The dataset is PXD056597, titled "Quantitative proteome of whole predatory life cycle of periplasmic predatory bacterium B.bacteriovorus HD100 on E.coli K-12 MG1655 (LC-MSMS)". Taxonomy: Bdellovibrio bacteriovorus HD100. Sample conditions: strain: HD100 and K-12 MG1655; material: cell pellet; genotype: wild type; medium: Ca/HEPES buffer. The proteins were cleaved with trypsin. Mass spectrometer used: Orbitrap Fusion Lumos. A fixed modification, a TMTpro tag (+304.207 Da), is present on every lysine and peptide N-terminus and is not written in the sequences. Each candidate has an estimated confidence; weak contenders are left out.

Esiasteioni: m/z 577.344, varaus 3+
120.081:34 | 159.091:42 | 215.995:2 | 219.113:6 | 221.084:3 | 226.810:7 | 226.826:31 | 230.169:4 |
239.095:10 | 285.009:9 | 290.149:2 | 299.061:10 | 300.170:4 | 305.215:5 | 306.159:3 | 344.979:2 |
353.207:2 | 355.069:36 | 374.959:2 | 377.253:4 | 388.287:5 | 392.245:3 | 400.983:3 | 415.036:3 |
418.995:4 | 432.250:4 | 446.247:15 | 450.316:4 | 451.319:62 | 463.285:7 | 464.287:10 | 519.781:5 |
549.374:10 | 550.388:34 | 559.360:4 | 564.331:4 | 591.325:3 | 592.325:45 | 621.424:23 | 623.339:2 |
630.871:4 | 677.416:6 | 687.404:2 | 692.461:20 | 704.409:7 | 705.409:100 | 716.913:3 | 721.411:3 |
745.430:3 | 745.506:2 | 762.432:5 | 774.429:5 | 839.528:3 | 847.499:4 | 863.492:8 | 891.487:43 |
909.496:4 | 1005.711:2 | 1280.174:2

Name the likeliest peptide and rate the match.
* SAELWFAAVK	99%

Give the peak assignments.
  705.409 b4
  451.319 y1
  592.325 b3
  891.487 b5
  159.091 immonium W
  120.081 immonium F
  550.388 y2
  621.424 y3
  692.461 y4
  863.492 a5
  463.285 b2
  677.416 a4
  219.113 int(FA)
  305.215 whole tag
  564.331 a3
  300.170 int(LW)
  839.528 y5
  392.245 b1
  290.149 int(FAA)
  687.404 b4-H2O

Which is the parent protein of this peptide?
Putative amidase (Bd2708, Q6MJR1), residues 319 to 328.

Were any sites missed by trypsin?
No missed cleavages.

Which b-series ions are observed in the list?
b1, b2, b3, b4 and b5.

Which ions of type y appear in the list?
y1, y2, y3, y4 and y5.